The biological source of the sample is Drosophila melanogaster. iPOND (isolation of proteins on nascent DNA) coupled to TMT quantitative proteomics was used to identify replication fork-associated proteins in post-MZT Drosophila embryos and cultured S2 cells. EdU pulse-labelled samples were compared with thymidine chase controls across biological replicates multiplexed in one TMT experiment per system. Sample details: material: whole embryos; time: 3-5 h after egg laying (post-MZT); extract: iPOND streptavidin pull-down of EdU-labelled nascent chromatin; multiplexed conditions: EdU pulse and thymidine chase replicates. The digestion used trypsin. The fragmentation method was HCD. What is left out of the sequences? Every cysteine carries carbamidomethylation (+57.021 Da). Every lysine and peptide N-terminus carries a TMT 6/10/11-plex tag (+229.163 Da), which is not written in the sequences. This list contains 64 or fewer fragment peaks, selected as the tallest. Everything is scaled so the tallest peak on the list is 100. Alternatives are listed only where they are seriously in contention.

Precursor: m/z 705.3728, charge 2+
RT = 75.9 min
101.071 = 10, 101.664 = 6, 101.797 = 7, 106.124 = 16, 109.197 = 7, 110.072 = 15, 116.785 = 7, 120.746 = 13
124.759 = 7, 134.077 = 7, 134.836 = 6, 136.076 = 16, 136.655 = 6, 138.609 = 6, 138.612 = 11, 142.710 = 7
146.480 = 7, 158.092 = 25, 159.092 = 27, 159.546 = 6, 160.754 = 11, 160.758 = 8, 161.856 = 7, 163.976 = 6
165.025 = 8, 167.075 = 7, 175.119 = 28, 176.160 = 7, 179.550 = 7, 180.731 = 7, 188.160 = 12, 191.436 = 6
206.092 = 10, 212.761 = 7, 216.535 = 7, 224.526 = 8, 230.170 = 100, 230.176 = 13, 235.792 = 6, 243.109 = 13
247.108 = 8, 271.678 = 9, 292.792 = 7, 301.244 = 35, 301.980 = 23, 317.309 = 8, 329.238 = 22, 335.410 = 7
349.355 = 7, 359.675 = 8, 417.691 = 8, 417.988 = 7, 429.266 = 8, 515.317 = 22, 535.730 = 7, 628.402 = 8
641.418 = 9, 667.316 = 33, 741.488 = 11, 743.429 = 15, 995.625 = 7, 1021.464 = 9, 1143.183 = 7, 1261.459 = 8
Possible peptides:
1. VWLDSNQYR | 95%
Modifications: only the fixed ones
Elemental formula: C61[13C]4H97N16[15N]O18
Precursor mass error: +0.6 ppm
Source protein: RNA helicase aquarius (salsa, Q7KSN8)
Neutral mass: 1408.731 Da
Order not shown by the fragments: S5-Y8
Peak assignments:
101.071 → Imm-Q
136.076 → Imm-Y
158.092 → y1-17
159.092 → Imm-W
175.119 → y1
230.170 → intact tag
301.244 → a1
329.238 → b1
515.317 → b2
628.402 → b3
667.316 → y5
743.429 → b4